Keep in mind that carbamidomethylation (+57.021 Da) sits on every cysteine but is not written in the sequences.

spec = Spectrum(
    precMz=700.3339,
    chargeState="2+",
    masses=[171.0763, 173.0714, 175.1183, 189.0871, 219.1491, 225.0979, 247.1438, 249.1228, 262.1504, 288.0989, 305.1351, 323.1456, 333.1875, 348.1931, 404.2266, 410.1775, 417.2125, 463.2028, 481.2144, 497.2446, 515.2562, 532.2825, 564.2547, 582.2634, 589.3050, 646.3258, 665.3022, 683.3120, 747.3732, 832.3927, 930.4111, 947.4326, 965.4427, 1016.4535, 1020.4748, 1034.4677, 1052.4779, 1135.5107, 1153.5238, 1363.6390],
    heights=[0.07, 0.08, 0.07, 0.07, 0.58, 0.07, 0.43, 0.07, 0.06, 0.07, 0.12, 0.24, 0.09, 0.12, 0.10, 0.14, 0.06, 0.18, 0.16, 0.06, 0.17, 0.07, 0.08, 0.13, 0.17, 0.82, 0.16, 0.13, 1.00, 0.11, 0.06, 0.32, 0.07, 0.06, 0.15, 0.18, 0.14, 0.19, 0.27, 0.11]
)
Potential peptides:
#1 FVNSAEGKSM[Oxidation]SAR, very likely, 90%
Monoisotopic mass: 1398.6562 Da | Error: -2.1 ppm | Explained intensity: 23% | Protein match: Ankyrin repeat and LEM domain-containing protein 2 homolog (lem-4, H2KZB2) | Residues: 62-74 | Order not shown by the fragments: F1-V2, N3-K8, S9-M10, S11-A12
Labelled peaks:
175.1183	y1
219.1491	a2
247.1438	b2
333.1875	y3
417.2125	b8 2+
1135.5107	y11-H2O
1153.5238	y11

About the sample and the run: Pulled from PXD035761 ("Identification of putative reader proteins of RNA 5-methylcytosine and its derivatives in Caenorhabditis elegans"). Sample origin: Caenorhabditis elegans. Recorded for this sample: material: whole worm lysate, RNA bait pulldown; time: gravid adult; medium: NGM plates with E. coli HB101. Proteins were proteolysed with trypsin. Data were collected on Q Exactive. Where isotope peaks gave a fragment's charge, it was converted to its singly charged m/z.